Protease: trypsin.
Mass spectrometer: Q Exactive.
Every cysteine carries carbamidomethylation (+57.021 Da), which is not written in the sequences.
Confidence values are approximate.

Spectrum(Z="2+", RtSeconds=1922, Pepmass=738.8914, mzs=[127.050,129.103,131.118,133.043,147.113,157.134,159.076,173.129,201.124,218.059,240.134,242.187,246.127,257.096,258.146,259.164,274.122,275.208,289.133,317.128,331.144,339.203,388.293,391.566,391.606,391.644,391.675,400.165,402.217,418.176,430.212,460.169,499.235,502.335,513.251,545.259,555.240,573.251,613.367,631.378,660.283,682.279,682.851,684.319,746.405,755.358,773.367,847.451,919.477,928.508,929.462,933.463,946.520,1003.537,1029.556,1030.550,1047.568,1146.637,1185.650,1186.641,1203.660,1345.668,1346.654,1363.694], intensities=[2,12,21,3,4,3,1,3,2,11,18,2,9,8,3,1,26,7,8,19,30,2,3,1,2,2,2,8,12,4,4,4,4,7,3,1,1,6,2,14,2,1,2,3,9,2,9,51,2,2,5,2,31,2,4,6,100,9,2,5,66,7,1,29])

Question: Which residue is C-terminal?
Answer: K, lysine.

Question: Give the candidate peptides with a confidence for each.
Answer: ICGVTVTDENLKK, very high, 99%

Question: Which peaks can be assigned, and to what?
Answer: y1-H2O at 129.103; imm(C(cam)) at 133.043; y1 at 147.113; int. VT-CO at 173.129; int. VT at 201.124; int. CG at 218.059; int. GVT-H2O at 240.134; int. LK at 242.187; a2 at 246.127; int. GVT at 258.146; b2 at 274.122; y2 at 275.208; int. CGV at 317.128; b3 at 331.144; y3 at 388.293; a4 at 402.217; int. CGVT at 418.176; b4 at 430.212; int. TDEN at 460.169; y4 at 502.335; b5-H2O at 513.251; y5-H2O at 613.367; y5 at 631.378; y6 at 746.405; y7 at 847.451; y8-H2O at 928.508; y8 at 946.520; y9-H2O at 1029.556; y9-NH3 at 1030.550; y9 at 1047.568; y10 at 1146.637; y11-H2O at 1185.650; y11-NH3 at 1186.641; y11 at 1203.660; y12-H2O at 1345.668; y12-NH3 at 1346.654; y12 at 1363.694